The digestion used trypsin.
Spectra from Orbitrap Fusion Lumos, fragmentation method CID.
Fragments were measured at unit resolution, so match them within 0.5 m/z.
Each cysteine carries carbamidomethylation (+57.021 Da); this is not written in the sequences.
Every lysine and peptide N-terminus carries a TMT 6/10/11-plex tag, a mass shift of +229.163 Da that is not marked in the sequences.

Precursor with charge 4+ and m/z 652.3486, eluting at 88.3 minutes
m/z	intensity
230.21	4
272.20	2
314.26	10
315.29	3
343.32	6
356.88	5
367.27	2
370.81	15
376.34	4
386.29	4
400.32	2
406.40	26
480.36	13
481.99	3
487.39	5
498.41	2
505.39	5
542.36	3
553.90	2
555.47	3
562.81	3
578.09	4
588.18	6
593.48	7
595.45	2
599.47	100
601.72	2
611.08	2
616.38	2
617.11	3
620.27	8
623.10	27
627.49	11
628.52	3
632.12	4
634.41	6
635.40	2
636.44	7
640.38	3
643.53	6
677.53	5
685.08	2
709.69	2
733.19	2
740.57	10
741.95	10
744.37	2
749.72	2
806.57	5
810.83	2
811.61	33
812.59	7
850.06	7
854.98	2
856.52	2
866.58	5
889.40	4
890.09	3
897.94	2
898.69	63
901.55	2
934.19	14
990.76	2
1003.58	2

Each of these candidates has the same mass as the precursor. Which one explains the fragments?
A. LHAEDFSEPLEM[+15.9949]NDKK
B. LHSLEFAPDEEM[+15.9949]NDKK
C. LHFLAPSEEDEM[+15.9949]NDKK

Candidate C.

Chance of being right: 99%
Peak identities: {"314.26": "b3²⁺", "343.32": "b1", "370.81": "b4²⁺", "376.34": "y1", "406.40": "b5²⁺", "480.36": "b2", "481.99": "y4²⁺", "555.47": "y5²⁺", "599.47": "a3", "623.10": "y12³⁺", "627.49": "b3", "628.52": "b3+i", "677.53": "y7²⁺", "740.57": "b4", "741.95": "y8²⁺", "806.57": "y9²⁺", "811.61": "b5", "812.59": "b5+i", "850.06": "y10²⁺", "898.69": "y11²⁺", "934.19": "y12²⁺", "990.76": "y13²⁺"}